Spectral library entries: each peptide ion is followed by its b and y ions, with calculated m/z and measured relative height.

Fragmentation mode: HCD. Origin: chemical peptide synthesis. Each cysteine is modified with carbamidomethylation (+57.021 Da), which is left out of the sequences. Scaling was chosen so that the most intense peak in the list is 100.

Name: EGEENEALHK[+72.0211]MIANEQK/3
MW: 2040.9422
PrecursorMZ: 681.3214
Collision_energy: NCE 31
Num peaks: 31
147.113 59 y1
187.071 33 b2
275.171 40 y2
351.693 2 y6(2+)
404.214 14 y3
417.213 1 y7(2+)
445.157 2 b4
518.257 41 y4
559.199 2 b5
585.800 66 y9(2+)
589.294 100 y5
605.273 3 b10(2+)
642.342 32 y10(2+)
677.861 47 y11(2+)
702.378 71 y6
742.382 39 y12(2+)
759.279 2 b7
799.404 42 y13(2+)
819.875 6 b14(2+)
833.419 34 y7
863.925 15 y14(2+)
928.446 5 y15(2+)
948.426 7 b16(2+)
956.957 11 y16(2+)
1009.422 3 b9
1033.535 40 y8
1170.594 20 y9
1283.678 7 y10
1340.579 1 b11
1354.715 3 y11
1453.663 2 b12

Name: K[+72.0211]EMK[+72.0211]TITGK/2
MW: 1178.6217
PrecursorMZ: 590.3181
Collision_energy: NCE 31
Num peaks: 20
147.113 39 y1
204.134 66 y2
305.182 71 y3
330.166 72 b2
331.165 8 b4(2+)
381.689 1 b5(2+)
418.266 21 y4
425.739 10 y7(2+)
438.231 4 b6(2+)
461.206 37 b3
488.755 2 b7(2+)
517.265 2 b8(2+)
519.314 36 y5
661.323 11 b4
719.430 34 y6
762.370 6 b5
850.470 100 y7
875.454 1 b6
976.502 2 b7
979.513 45 y8

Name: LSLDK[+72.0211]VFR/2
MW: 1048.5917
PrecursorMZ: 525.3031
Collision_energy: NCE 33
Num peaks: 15
175.119 25 y1
201.123 30 b2
311.190 2 y4(2+)
314.207 1 b3
322.187 19 y2
368.703 2 y5(2+)
421.256 19 y3
425.245 8 y6(2+)
429.234 8 b4
468.761 1 y7(2+)
621.372 47 y4
629.350 1 b5
736.399 88 y5
849.483 77 y6
936.515 100 y7

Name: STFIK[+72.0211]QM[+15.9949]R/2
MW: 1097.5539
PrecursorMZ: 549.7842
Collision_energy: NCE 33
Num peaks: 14
175.119 37 y1
189.087 24 b2
322.154 14 y2
325.181 2 b5(2+)
325.668 6 y4(2+)
336.155 13 b3
382.210 16 y5(2+)
449.239 7 b4
450.213 43 y3
455.744 16 y6(2+)
506.268 5 y7(2+)
650.329 100 y4
763.413 62 y5
910.482 45 y6

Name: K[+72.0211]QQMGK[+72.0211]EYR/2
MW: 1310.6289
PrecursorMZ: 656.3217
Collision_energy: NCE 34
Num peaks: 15
175.119 15 y1
329.182 38 b2
338.182 24 y2
362.685 1 y5(2+)
428.205 1 y6(2+)
457.241 17 b3
467.225 11 y3
556.264 1 y8(2+)
588.281 1 b4
667.341 6 y4
724.362 52 y5
845.419 1 b6
855.403 52 y6
983.461 100 y7
1111.520 25 y8

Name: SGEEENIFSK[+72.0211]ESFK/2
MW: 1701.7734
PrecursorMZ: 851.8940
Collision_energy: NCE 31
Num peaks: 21
145.061 22 b2
147.113 40 y1
274.103 46 b3
294.181 18 y2
381.213 31 y3
403.146 40 b4
510.256 18 y4
532.189 27 b5
597.270 6 b10(2+)
646.231 4 b6
705.307 1 b12(2+)
710.372 17 y5
759.316 26 b7
779.867 4 y12(2+)
797.404 54 y6
906.384 4 b8
944.472 100 y7
1057.556 20 y8
1171.599 24 y9
1300.642 11 y10
1429.685 3 y11

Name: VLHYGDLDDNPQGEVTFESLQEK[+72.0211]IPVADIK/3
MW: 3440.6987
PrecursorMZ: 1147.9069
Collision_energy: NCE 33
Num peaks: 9
147.113 18 y1
260.197 44 y2
350.219 18 b3
375.224 10 y3
446.261 31 y4
642.382 100 y6
685.330 5 b6
755.466 10 y7
955.582 20 y8

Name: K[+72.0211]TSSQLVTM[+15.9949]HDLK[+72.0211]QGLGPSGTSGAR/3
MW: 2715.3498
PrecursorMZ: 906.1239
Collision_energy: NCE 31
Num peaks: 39
175.119 100 y1
246.132 18 y5(2+)
302.171 60 b2
303.178 16 y3
359.193 24 b6(2+)
366.685 14 y8(2+)
389.203 15 b3
390.210 22 y4
395.196 9 y9(2+)
491.257 19 y5
544.278 31 y12(2+)
548.279 7 y6
601.298 12 b10(2+)
604.294 9 b5
635.311 32 y7
717.378 10 b6
732.363 65 y8
789.385 99 y9
815.411 22 b13(2+)
816.446 10 b7
826.921 19 y16(2+)
902.469 26 y10
917.494 21 b8
950.963 5 y18(2+)
959.490 91 y11
964.493 10 b16(2+)
1000.497 13 y19(2+)
1057.039 2 y20(2+)
1064.529 3 b9
1087.549 29 y12
1164.584 15 y22(2+)
1208.100 40 y23(2+)
1258.624 7 y24(2+)
1287.665 15 y13
1400.749 13 y14
1429.699 3 b12
1515.776 6 y15
1652.835 6 y16
1814.895 1 b15

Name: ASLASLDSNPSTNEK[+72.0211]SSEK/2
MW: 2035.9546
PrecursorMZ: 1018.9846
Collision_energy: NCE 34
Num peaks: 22
147.113 7 y1
159.076 6 b2
272.160 20 b3
276.155 2 y2
343.198 7 b4
363.187 6 y3
430.230 6 b5
450.219 17 y4
589.780 4 y10(2+)
650.336 15 y5
658.341 5 b7
779.378 8 y6
893.421 12 y7
994.469 12 y8
1081.501 11 y9
1178.554 100 y10
1292.596 15 y11
1379.629 18 y12
1494.655 21 y13
1607.740 5 y14
1694.771 9 y15
1765.809 2 y16

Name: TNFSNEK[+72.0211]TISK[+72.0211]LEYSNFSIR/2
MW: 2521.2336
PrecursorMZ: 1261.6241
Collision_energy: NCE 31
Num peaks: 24
175.119 78 y1
216.098 38 b2
288.203 2 y2
363.166 17 b3
375.235 35 y3
450.198 5 b4
522.303 22 y4
564.241 5 b5
636.346 19 y5
693.284 15 b6
723.378 78 y6
886.442 61 y7
915.486 2 y14(2+)
994.448 7 b8
1015.484 77 y8
1074.510 10 b17(2+)
1107.532 11 b9
1128.568 36 y9
1328.684 3 y10
1415.717 100 y11
1528.801 33 y12
1629.848 18 y13
1799.870 2 b14
1959.007 5 y15